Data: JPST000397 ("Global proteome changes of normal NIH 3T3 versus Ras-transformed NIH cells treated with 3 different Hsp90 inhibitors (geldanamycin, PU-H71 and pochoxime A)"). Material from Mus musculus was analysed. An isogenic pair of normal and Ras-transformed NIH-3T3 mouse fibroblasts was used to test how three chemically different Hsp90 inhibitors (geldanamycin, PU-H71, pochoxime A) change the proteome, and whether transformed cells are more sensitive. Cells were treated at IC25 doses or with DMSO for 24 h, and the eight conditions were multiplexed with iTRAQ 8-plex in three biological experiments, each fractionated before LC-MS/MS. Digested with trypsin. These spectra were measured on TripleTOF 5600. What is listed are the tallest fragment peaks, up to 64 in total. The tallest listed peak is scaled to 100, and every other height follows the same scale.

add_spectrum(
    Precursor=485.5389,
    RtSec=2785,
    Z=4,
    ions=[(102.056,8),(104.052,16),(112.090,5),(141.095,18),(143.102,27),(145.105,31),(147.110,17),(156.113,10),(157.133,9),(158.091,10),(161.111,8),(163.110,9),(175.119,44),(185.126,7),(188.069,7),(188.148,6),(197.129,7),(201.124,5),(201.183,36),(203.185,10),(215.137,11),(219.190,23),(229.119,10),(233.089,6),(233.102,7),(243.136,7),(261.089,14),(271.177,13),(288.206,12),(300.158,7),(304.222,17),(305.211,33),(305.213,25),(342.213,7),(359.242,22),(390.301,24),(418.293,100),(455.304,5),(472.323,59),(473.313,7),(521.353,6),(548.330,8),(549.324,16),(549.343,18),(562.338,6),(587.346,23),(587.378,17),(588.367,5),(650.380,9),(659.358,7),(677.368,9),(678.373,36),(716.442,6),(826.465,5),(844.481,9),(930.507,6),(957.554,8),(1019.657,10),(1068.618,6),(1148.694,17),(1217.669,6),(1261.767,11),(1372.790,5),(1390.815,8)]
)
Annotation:
y1 +R 175.119
y2 +L 288.206
y3 +A 359.242
y4 +L 472.323
y5 +D 587.346
y6 +K(+304.21) 1019.657
y7 +E 1148.694
y8 +L 1261.767
y9 +E 1390.815
b1 +(+304.21)-I 418.293
b2 +M 549.343
b3 +E 678.373
b9^2 826.465
y1-NH3 158.091
y2-NH3 271.177
y3-NH3 342.213
y4-NH3 455.304
y9-H2O 1372.790
a1 390.301
a3 650.380
int. DL-CO 201.124
int. DL 229.119
int. ME 261.089
int. K(+304.21)D 548.330
imm E 102.056
imm M 104.052
intact tag 305.211
Proposed sequence: (+304.21)-IMELEK(+304.21)DLALR
Probability correct: 99%
Molecular formula: C72[13C]14H151N21[15N]2O24S | Monoisotopic mass: 1938.1433 Da | Explained intensity: 56% | Cleavages seen: 10 of 10 | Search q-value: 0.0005 | Protein match: CAP-Gly domain-containing linker protein 1 (Clip1, Q922J3) | Residues: 465-475 | Organism: Mus musculus | Measured neutral mass: 1938.126 Da | Order not fixed by the main ion series: none